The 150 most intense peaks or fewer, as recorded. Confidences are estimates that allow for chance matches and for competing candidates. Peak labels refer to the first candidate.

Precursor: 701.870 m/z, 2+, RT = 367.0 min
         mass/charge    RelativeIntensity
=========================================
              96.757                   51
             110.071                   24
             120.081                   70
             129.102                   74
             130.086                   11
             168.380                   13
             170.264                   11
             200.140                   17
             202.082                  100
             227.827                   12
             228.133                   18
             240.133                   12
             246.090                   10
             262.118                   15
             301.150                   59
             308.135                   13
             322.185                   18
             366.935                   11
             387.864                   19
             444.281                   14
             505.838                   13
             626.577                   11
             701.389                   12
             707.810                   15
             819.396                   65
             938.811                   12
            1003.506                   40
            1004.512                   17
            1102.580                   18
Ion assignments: 120.081 is imm. F, 202.082 is b2, 301.150 is b3, 322.185 is y2, 819.396 is y7, 1003.506 is y9, 1004.512 is y9 13C, 1102.580 is y10
Putative peptide: SNVVLAPLGDDFR
Reliability: 90%
Chemical formula: C62H99N17O20; Cleavages seen: 5 of 12; From protein: Alpha-mannosidase (TRIADDRAFT_60265, B3S7R6); Measured neutral mass: 1401.725 Da; Stretches of unproven order: S1-N2, L5-A6, P7-D11, F12-R13

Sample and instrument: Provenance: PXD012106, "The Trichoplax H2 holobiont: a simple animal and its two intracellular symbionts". The sample was sourced from Trichoplax sp. H2. Experimental condition: material: whole animals. The enzyme used for digestion was trypsin. Spectra were recorded on Q Exactive using HCD fragmentation.